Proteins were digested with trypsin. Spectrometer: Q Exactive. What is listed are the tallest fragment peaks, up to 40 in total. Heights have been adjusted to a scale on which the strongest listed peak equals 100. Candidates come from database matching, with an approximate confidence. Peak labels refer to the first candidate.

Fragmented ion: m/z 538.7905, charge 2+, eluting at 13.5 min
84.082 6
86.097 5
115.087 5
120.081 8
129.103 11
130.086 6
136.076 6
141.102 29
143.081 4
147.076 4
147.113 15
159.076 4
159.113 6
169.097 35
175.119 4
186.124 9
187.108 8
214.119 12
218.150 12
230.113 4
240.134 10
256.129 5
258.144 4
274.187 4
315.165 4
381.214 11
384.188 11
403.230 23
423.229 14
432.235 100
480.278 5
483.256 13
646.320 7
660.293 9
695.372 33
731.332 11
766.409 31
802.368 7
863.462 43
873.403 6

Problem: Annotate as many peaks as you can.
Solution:
  147.113 y1
  218.150 y2
  381.214 y3
  480.278 y4
  695.372 y6
  766.409 y7
  863.462 y8
  432.235 y8^2
  214.119 b3
  129.103 y1-H2O
  130.086 y1-NH3
  423.229 y8-H2O^2
  186.124 a3
  141.102 internal-PA-CO
  159.076 internal-AS
  169.097 internal-PA
  256.129 internal-PAS
  315.165 internal-SQV
  384.188 internal-PASQ
  483.256 internal-PASQV
  646.320 internal-PASQVY
  84.082 imm K-NH3
  136.076 imm Y

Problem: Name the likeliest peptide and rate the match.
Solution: GGVPASQVYAK (prob. 0.99)

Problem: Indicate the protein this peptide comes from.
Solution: DSBA-like thioredoxin domain protein (MXAN_3206, Q1D7G6), residues 127 to 137.

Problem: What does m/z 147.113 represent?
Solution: The signal at m/z 147.113 is annotated y1: the last residue (K), charge 1+.